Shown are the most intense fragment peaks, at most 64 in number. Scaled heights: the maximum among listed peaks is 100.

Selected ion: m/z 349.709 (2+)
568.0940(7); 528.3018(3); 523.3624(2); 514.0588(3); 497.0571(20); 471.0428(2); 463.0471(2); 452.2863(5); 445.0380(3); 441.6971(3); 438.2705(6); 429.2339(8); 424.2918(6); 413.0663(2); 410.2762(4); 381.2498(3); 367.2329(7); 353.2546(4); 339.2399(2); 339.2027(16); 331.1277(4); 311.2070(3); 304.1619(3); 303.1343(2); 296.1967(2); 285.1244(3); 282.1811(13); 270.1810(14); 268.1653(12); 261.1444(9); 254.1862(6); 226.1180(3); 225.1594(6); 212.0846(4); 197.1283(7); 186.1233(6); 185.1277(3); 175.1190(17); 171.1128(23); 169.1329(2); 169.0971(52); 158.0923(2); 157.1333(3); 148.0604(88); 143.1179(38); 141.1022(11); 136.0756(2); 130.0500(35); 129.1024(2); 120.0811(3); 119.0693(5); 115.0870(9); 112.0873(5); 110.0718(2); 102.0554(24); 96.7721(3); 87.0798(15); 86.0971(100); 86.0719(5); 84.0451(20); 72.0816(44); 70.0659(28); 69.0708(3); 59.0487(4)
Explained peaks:
- 86.0971: L/I immonium
- 148.0604: y1
- 169.0971: internal PA
- 72.0816: V immonium
- 143.1179: a2
- 130.0500: y1-H2O
- 70.0659: P immonium
- 102.0554: E immonium
- 171.1128: b2
- 84.0451: E-H2O immonium
- 270.1810: b3
- 282.1811: internal PAI
- 268.1653: internal VPA
- 141.1022: internal PA-CO
- 261.1444: y2
- 429.2339: y4
- 197.1283: internal VP
- 367.2329: b4
- 438.2705: b5
- 410.2762: a5
- 528.3018: y5
- 381.2498: internal LVPA
- 185.1277: internal AI
- 157.1333: internal AI-CO
- 169.1329: internal VP-CO
- 339.2399: a4
Candidate peptides:
#1 GLVPAIE, probability 85%
#2 none of these, probability 15%
Calculated monoisotopic mass: 697.4010 Da
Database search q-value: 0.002
Neutral mass: 697.403 Da
Peptide ends: one end was not made by the enzyme

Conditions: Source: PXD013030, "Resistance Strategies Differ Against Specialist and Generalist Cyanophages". Sample conditions: organism: Synechococcus; treatment: cyanophage infection. Proteolytic enzyme: trypsin. The spectra come from Q Exactive, and fragmentation was by HCD.